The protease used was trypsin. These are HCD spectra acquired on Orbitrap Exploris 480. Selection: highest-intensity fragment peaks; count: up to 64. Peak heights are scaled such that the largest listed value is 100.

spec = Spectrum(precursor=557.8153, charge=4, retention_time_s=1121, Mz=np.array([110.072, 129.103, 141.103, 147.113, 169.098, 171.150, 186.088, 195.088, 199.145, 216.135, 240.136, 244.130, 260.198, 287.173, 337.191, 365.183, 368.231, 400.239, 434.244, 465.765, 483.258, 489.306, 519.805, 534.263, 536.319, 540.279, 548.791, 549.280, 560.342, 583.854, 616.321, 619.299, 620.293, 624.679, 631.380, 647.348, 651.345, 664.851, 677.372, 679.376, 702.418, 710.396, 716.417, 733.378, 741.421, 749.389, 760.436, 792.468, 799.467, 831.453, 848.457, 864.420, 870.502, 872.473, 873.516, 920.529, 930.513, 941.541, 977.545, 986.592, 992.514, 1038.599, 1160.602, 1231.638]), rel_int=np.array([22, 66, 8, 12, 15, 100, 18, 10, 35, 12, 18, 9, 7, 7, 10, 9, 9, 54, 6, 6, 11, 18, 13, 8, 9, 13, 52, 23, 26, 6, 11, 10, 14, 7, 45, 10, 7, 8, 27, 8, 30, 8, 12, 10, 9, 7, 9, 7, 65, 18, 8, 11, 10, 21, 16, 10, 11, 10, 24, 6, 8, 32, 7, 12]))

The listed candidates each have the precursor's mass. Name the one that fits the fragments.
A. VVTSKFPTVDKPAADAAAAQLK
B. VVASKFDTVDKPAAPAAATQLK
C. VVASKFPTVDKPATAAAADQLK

B

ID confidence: confident, 99%
Fragment matches:
mz,ion
129.103,y1-H2O
141.103,PA-CO internal
147.113,y1
169.098,PA internal
171.150,a2
199.145,b2
216.135,SK internal
240.136,PAA internal
244.130,DK internal
260.198,y2
287.173,ASK internal
337.191,PAAP internal
368.231,KPAA internal
400.239,y8(2+)
434.244,ASKF internal
489.306,y4
519.805,y11(2+)
540.279,PAAATQ internal
560.342,y5
583.854,y12(2+)
624.679,y18(3+)
631.380,y6
677.372,y20(3+)
702.418,y7
710.396,y21(3+)
741.421,y15(2+)
799.467,y8
848.457,b8
870.502,y9
872.473,y17(2+)
941.541,y10
1038.599,y11
Apparently also in the isolation window: HGQIVEYLR (2+, m/z 557.81): b2 195.088, y5 679.376, y6 792.468, y7 920.529, y8 977.545